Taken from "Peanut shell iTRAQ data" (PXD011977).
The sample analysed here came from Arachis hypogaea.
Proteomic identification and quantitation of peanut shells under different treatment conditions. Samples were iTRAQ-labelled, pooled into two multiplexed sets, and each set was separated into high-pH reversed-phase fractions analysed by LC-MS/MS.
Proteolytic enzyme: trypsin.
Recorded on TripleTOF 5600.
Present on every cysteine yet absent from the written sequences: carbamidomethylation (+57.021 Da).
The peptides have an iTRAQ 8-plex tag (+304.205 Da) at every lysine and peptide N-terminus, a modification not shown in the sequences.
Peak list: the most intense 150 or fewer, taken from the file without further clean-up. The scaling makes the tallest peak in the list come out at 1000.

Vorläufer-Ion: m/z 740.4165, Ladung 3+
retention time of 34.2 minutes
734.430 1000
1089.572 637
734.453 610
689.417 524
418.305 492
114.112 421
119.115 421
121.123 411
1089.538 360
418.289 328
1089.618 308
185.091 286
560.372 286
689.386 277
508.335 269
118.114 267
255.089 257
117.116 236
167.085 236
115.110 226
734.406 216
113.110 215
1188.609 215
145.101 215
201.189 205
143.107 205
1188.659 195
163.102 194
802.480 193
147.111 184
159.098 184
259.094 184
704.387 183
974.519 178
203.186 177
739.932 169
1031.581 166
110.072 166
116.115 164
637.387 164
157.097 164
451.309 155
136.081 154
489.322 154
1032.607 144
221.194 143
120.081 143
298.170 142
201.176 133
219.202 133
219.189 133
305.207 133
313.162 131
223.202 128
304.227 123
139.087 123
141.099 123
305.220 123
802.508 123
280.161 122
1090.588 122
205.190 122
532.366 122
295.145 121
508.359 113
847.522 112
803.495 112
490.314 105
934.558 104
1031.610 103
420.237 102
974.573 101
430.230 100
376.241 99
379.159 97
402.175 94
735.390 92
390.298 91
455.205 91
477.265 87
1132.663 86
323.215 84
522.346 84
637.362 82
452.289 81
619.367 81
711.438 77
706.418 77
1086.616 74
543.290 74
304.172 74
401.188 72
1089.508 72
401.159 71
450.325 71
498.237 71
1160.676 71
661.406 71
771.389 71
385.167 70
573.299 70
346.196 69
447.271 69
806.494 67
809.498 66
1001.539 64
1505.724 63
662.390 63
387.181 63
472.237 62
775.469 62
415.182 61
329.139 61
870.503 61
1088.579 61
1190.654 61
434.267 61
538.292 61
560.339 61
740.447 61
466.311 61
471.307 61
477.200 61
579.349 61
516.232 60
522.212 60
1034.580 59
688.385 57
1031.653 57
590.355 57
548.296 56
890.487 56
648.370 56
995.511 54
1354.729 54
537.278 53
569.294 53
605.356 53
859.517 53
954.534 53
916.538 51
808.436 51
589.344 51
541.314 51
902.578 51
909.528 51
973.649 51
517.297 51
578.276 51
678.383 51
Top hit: LAAELGDDVPSLPEGK [near certain]
Mods: only the fixed ones; Chemical formula: C84[13C]14H163N23[15N]2O32; Calculated mass: 2218.2306 Da; Precursor error: -1.3 ppm; Share of listed intensity explained: 34%; Bond coverage: 13 of 15; Neutral mass: 2218.228 Da
Ion assignments: 113.110 (reporter ion), 114.112 (reporter ion), 115.110 (reporter ion), 116.115 (reporter ion), 117.116 (reporter ion), 118.114 (reporter ion), 119.115 (reporter ion), 121.123 (reporter ion), 390.298 (a(1)), 415.182 (int ELGD), 418.289 (b(1)), 451.309 (y(1)), 508.335 (y(2)), 532.366 (a(3)), 560.372 (b(3)), 619.367 (y(3)-18), 637.387 (y(3)), 689.417 (b(4)), 734.406 (precursor-18(3+)), 734.430 (y(4)), 802.508 (b(5)), 847.522 (y(5)), 859.517 (b(6)), 916.538 (y(6)-18), 934.558 (y(6)), 1031.610 (y(7)), 1089.572 (b(8)), 1188.659 (b(9)), 1354.729 (b(11)-18)